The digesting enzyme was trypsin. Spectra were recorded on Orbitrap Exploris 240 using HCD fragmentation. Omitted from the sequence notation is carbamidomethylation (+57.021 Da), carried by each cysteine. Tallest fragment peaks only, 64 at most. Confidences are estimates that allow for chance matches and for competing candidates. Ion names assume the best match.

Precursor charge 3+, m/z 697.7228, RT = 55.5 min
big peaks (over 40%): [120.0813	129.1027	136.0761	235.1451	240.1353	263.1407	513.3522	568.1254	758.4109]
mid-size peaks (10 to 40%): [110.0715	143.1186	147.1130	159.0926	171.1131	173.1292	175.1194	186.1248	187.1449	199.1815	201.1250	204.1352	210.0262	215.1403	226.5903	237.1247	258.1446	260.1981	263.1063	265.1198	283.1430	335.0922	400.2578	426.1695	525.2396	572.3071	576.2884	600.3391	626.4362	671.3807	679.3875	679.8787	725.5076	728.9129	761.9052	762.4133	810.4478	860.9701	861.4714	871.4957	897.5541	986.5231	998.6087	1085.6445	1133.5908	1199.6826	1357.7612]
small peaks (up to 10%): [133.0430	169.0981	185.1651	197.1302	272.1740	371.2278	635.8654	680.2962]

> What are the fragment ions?
  175.1194 y1
  513.3522 y4
  626.4362 y5
  725.5076 y6
  897.5541 y8
  998.6087 y9
  1085.6445 y10
  1199.6826 y11
  600.3391 y11^2
  635.8654 y12^2
  1357.7612 y13
  679.3875 y13^2
  728.9129 y14^2
  810.4478 y15^2
  860.9701 y16^2
  258.1446 b3
  371.2278 b4
  240.1353 b3-H2O
  136.0761 immonium Y
  861.4714 y16^2 isotope

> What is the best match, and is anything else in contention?
GSLLTYVSANSTGDVLPIKR 0.99

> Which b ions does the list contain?
b3 and b4.

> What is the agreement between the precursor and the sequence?
The m/z calculates to 697.7197, so the error is +4.5 ppm.

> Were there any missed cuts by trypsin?
Count: 1. Location: after K19.

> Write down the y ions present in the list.
y1, y4, y5, y6, y8, y9, y10, y11, y12, y13, y14, y15 and y16.